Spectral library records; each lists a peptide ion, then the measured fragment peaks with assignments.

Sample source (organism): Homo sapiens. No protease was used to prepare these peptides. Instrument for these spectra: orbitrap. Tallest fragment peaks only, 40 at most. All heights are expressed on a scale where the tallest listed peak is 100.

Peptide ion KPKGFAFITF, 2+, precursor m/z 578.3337
<peaks>
84.081  10 "imm(K-NH3)"
86.097  56 "imm(L/I)"
120.081  60 "imm(F)"
129.102  9
136.076  15
143.118  3
166.086  48 "y1"
171.113  4
187.144  7 "internal IT-CO"
208.728  5
215.139  9 "internal IT"
221.128  5
226.155  10 "b2"
233.165  7
243.134  14
249.124  15 "y2-H2O"
261.144  4
267.134  85 "y2"
273.160  6
277.118  28
299.139  5
318.181  11
408.212  6
481.794  5
558.339  5 "b5"
594.374  3
629.379  11 "b6"
648.354  11 "internal PKGFAF"
724.328  4
730.423  6
748.449  22 "a7"
761.434  22
776.445  91 "b7"
844.508  8
861.532  36 "a8"
871.518  7 "b8-H2O"
872.508  6 "b8-NH3"
877.493  26
889.530  100 "b8"
990.572  23 "b9"
</peaks>
ID confidence: 0.99

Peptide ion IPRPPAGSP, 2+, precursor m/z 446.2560
<peaks>
70.066  16 "imm(P)"
72.082  3
84.082  2
86.097  44 "imm(L/I)"
91.058  2
116.071  100 "y1"
129.103  2
132.102  2
136.076  2
183.150  2 "a2"
203.103  12 "y2"
242.114  2 "y3-H2O"
254.162  4 "internal PR"
359.029  2
360.029  6
367.246  4 "b3"
390.215  1
507.258  1 "y6-H2O"
519.304  2 "internal PRPPA"
525.268  3 "y6"
576.325  3 "internal PRPPAG"
632.389  4 "b6"
635.361  2
645.345  2
645.350  4
663.358  17 "y7-H2O"
681.369  2 "y7"
689.411  12 "b7"
721.045  3
731.421  4
748.447  11 "a8"
758.431  6 "b8-H2O"
760.409  21 "y8-H2O"
760.413  3
776.442  19 "b8"
778.422  20 "y8"
873.487  2
891.506  2 "parent"
1188.637  1
1205.660  2
</peaks>
ID confidence: 0.99

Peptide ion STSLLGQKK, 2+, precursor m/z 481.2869
<peaks>
70.066  24
72.081  87
74.061  13 "imm(T)"
84.081  22 "imm(K-NH3)"
86.097  19 "imm(L/I)"
87.045  31
104.053  12
116.071  15
120.081  10
128.107  24
130.086  12 "y1-NH3"
136.076  14
142.086  11
147.113  20 "y1"
159.113  14
161.092  19 "a2"
171.076  10 "b2-H2O"
173.128  62
189.087  18 "b2"
201.123  41
209.289  16
231.097  12
257.197  37 "y2-H2O"
258.109  17 "b3-H2O"
281.098  24
285.155  21
359.075  12
460.287  16 "y4"
463.204  10
531.314  100
573.371  30 "y5"
660.357  9
686.454  10 "y6"
761.405  66
773.488  48 "y7"
826.429  63
862.451  10
874.539  22 "y8"
961.568  28 "parent"
963.506  87
</peaks>
ID confidence: 0.99